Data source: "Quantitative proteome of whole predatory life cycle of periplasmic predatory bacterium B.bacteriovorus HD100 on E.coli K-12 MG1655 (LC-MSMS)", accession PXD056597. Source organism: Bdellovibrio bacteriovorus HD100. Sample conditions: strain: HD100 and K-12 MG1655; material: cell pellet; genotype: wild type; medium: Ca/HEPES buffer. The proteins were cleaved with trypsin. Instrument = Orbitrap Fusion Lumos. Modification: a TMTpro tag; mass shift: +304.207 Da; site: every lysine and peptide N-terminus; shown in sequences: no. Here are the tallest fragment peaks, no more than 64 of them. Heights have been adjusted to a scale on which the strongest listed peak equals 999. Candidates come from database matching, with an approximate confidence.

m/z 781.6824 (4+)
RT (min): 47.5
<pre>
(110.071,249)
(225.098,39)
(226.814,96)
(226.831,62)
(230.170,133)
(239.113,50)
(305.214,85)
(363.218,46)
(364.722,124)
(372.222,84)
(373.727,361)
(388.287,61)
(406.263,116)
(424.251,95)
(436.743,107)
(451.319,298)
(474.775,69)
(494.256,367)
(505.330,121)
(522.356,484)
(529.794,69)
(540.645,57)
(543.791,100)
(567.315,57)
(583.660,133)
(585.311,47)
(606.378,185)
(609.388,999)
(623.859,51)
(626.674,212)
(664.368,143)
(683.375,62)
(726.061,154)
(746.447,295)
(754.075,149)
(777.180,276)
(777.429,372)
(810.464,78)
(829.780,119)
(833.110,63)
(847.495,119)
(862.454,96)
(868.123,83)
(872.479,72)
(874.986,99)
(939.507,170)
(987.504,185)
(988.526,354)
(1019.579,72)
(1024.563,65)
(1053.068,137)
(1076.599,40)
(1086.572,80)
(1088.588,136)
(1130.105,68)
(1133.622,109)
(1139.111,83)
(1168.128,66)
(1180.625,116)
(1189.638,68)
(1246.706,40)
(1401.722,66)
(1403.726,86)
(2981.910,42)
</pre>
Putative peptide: TVTHEDVTKEELGGATTHSAK
Est. probability: 0.99
Formula: C116[13C]21H226N30[15N]6O45 | Share of listed intensity explained: 85% | Bonds covered: 19 of 20 | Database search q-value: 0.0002 | Source protein: Propionyl-CoA carboxylase beta chain (pccB, Q6MGR4) | Position in protein: 208-228 | Taxon: Bdellovibrio bacteriovorus | Observed mass: 3122.700 Da
Annotated peaks:
H immonium	110.071
HS internal	225.098
TH internal	239.113
whole tag	305.214
b4-H2O^2	363.218
y4-H2O^2	364.722
b4^2	372.222
y4^2	373.727
b1	406.263
y5^2	424.251
b5^2	436.743
y1	451.319
y6^2	474.775
b6^2	494.256
b2	505.330
y2	522.356
y8-H2O^2	529.794
b9^3	540.645
b7^2	543.791
y9^2	567.315
b10^3	583.660
b8-H2O^2	585.311
b3	606.378
y3	609.388
y10^2	623.859
b11^3	626.674
b12^3	664.368
b13^3	683.375
b15^3	726.061
y4	746.447
prec-H2O^4	777.180
prec-NH3^4	777.429
b9^2	810.464
y5	847.495
b19^3	868.123
b5	872.479
b10^2	874.986
b11^2	939.507
b6	987.504
y7	1019.579
b13^2	1024.563
b14^2	1053.068
y8	1076.599
b7	1086.572
b15^2	1088.588
b16-H2O^2	1130.105
y9	1133.622
b16^2	1139.111
b17-H2O^2	1180.625
b17^2	1189.638
y10	1246.706